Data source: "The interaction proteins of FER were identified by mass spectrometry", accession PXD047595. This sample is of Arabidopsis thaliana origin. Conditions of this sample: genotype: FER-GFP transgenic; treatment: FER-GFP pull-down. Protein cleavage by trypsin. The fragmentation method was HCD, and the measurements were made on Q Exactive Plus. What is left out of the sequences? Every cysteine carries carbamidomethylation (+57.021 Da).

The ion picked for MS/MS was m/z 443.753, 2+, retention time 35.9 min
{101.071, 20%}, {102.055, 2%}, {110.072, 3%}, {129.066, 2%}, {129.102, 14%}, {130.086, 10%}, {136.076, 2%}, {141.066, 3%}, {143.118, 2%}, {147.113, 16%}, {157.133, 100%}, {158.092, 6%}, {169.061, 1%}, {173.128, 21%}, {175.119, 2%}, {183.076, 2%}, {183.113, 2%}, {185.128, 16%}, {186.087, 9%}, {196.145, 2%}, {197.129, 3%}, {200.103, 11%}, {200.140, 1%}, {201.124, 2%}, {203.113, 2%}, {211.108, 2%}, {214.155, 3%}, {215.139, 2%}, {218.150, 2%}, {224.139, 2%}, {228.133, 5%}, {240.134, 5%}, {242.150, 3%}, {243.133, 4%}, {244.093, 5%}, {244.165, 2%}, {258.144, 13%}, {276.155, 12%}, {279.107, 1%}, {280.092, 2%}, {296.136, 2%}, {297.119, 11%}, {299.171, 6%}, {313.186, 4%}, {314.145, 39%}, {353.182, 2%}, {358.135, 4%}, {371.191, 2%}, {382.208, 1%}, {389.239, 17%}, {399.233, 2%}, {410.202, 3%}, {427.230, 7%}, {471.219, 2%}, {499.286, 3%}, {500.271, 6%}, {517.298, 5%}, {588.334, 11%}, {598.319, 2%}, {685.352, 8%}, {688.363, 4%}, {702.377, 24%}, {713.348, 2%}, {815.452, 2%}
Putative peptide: ALNAQIEK, probability 0.99
Chemical formula: C38H67N11O13
Explained intensity: 79%
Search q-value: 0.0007
Peptide ends: one end was not made by the enzyme
Fragment matches:
mz,ion
147.113,y1
276.155,y2
389.239,y3
517.298,y4
588.334,y5
702.377,y6
185.128,b2
299.171,b3
129.102,y1-18
130.086,y1-17
258.144,y2-18
499.286,y4-18
500.271,y4-17
685.352,y6-17
399.233,y7-18(2+)
353.182,b4-17
157.133,a2
158.092,internal-NA-28
186.087,internal-NA
200.103,internal-AQ
200.140,internal-LN-28
214.155,internal-QI-28
215.139,internal-IE-28
228.133,internal-LN
242.150,internal-QI
243.133,internal-IE
313.186,internal-AQI
314.145,internal-NAQ
371.191,internal-QIE
427.230,internal-LNAQ
101.071,Q immonium
102.055,E immonium